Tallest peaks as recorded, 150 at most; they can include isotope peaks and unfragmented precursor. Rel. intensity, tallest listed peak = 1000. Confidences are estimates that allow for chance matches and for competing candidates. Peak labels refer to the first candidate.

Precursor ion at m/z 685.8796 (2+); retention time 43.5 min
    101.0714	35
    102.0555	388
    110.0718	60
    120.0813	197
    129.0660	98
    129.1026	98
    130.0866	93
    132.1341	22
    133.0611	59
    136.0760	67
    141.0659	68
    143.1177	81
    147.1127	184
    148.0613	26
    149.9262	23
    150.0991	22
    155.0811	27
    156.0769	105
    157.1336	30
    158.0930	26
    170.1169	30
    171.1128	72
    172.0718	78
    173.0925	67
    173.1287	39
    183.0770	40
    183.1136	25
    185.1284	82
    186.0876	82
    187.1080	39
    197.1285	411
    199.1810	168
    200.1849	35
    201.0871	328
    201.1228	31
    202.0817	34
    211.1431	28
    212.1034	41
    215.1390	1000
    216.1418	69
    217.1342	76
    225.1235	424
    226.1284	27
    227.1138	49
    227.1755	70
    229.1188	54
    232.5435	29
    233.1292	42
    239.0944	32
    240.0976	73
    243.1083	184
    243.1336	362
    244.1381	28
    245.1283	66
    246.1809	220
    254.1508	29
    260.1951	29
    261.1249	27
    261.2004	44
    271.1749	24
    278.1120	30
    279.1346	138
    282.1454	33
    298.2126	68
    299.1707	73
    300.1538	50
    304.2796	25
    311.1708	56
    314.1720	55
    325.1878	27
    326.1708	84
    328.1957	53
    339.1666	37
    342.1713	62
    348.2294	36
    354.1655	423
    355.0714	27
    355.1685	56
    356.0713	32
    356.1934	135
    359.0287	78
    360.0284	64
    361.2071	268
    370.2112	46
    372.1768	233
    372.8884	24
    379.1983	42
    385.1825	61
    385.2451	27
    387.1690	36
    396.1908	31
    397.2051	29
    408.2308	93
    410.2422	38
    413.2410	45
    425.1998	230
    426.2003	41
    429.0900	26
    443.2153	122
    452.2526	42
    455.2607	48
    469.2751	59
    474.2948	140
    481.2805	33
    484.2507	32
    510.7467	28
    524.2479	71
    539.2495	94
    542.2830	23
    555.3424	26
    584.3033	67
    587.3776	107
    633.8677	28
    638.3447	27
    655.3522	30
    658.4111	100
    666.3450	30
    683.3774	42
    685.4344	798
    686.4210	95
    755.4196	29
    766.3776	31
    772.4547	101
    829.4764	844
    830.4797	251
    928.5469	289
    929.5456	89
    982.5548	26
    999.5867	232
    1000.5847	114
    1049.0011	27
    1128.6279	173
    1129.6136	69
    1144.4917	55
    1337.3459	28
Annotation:
147.11 → y1 +K
246.18 → y2 +V
361.21 → y3 +D
474.29 → y4 +I
587.38 → y5 +L
658.41 → y6 +A
772.45 → y7 +N
829.48 → y8 +G
928.55 → y9 +V
999.59 → y10 +A
1128.63 → y11 +E
243.13 → b2 +EL
372.18 → b3 +E
443.22 → b4 +A
542.28 → b5 +V
129.10 → y1-H2O
130.09 → y1-NH3
755.42 → y7-NH3
982.55 → y10-NH3
225.12 → b2-H2O
354.17 → b3-H2O
425.20 → b4-H2O
766.38 → b8-H2O
102.06 → a1
215.14 → a2
143.12 → internal AV-CO
157.13 → internal AL-CO
158.09 → internal NA-CO
171.11 → internal AV
172.07 → internal GN
173.09 → internal EA-CO
183.08 → internal EA-H2O
185.13 → internal AL
186.09 → internal NA
199.18 → internal LI-CO
201.09 → internal EA
201.12 → internal ID-CO
227.18 → internal LI
229.12 → internal ID
243.11 → internal GNA
282.15 → internal EAV-H2O
298.21 → internal ALI
299.17 → internal NAL
300.15 → internal EAV
314.17 → internal LEA
356.19 → internal GNAL
413.24 → internal LEAV
200.18 → internal LI-CO iso1
216.14 → a2 iso1
226.13 → b2-H2O iso1
244.14 → b2 iso1
355.17 → b3-H2O iso1
426.20 → b4-H2O iso1
830.48 → y8 iso1
929.55 → y9 iso1
1000.58 → y10 iso1
Leading candidate: ELEAVGNALIDVK
Confidence: 0.99
Modified residues: none
Monoisotopic mass: 1369.7453 Da
Intensity explained: 64%
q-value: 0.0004
Neutral mass: 1369.745 Da
Residues whose order the peaks leave open: E1-L2

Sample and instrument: Digest: trypsin. Spectra were acquired by HCD fragmentation; the instrument was Q Exactive HF.